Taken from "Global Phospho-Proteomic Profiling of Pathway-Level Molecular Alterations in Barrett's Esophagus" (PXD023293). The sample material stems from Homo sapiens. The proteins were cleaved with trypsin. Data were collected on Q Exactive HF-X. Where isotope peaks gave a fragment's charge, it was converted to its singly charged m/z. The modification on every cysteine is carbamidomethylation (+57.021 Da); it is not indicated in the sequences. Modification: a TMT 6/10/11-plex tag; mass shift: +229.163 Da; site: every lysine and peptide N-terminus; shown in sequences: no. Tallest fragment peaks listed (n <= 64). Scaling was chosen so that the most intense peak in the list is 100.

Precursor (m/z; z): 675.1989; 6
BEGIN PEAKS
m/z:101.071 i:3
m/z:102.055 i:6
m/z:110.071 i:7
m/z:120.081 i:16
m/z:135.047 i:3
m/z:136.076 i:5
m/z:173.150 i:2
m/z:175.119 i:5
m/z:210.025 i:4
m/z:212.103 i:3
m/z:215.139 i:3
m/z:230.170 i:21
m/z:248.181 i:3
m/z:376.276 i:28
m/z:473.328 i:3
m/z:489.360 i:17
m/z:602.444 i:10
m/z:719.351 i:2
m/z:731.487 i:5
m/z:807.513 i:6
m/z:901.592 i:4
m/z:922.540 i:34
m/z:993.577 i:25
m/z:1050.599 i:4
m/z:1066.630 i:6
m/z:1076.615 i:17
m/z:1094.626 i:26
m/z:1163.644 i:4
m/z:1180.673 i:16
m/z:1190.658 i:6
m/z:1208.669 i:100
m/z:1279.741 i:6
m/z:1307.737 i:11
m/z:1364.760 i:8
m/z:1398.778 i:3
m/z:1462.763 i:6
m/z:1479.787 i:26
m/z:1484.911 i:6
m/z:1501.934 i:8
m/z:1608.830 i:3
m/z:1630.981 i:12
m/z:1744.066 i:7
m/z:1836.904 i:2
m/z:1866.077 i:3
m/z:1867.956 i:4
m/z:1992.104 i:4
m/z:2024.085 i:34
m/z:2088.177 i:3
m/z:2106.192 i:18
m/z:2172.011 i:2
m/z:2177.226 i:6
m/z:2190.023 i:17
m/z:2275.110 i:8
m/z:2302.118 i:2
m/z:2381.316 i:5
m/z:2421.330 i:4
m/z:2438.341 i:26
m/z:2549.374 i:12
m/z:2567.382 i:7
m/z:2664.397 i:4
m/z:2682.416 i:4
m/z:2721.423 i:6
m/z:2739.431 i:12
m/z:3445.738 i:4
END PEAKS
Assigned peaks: -
Proposed peptides: none found
Precursor neutral mass: 4045.150 Da